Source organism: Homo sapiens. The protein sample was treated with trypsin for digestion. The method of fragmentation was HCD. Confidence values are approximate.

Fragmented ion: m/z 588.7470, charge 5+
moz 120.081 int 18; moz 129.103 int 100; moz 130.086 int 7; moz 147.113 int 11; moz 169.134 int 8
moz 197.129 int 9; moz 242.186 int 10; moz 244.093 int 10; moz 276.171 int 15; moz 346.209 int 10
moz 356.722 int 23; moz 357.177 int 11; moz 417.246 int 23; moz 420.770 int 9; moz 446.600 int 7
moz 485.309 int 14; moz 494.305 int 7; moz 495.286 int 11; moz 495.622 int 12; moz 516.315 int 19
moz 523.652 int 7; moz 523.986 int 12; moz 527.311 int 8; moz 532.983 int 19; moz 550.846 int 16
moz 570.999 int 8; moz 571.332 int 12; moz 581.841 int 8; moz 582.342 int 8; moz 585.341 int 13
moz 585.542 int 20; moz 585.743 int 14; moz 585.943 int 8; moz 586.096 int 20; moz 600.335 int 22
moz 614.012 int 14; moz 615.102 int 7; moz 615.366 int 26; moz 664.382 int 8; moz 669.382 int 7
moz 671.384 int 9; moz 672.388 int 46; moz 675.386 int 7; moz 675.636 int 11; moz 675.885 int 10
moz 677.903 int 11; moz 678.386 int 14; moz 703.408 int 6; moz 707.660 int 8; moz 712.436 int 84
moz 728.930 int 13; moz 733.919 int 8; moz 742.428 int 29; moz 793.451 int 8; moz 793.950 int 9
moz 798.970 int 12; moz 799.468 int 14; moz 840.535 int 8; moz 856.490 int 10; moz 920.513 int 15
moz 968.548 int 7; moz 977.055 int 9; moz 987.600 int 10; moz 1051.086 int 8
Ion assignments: 147.113 is y1 +K, 346.209 is y3 +AQ, 417.246 is y4 +A, 516.315 is y5 +V, 712.436 is y7 +PV, 356.722 is y7(2+), 840.535 is y8 +K, 420.770 is y8(2+), 987.600 is y9 +F, 494.305 is y9(2+), 550.846 is y10(2+) +L, 615.366 is y11(2+) +E, 672.388 is y12(2+) +N, 728.930 is y13(2+) +L, 793.451 is y14(2+) +E, 242.186 is b2 +LK, 485.309 is b4 +KD, 600.335 is b5 +D, 677.903 is b11(2+), 742.428 is b12(2+) +E, 495.286 is b12(3+), 798.970 is b13(2+) +L, 532.983 is b13(3+), 570.999 is b14(3+) +N, 920.513 is b15(2+) +E, 614.012 is b15(3+), 977.055 is b16(2+) +L, 129.103 is y1-H2O, 130.086 is y1-NH3, 733.919 is b12-NH3(2+), 968.548 is b16-NH3(2+), 585.341 is parent-NH3(5+), 169.134 is int PV-CO, 197.129 is int PV, 244.093 is int NE, 276.171 is int FK, 357.177 is int ELN, 120.081 is Imm-F, 495.622 is b12(3+) iso1, 571.332 is b14(3+) iso1, 585.542 is parent-NH3(5+) iso1, 585.743 is parent-NH3(5+) iso2, 585.943 is parent-NH3(5+) iso3, 793.950 is y14(2+) iso1, 799.468 is b13(2+) iso1
Likeliest peptide: LKKDDKKKELQELNELFKPVVAAQK
Probability: 99%
Explained intensity: 82%
From protein: Zinc finger CCCH domain-containing protein 15 (ZC3H15, Q8WU90)
Residues: 69-93
Measured neutral mass: 2938.699 Da
Residues the ladder does not order: L1-K2, K3-D4, K6-Q11, P19-V20, A23-Q24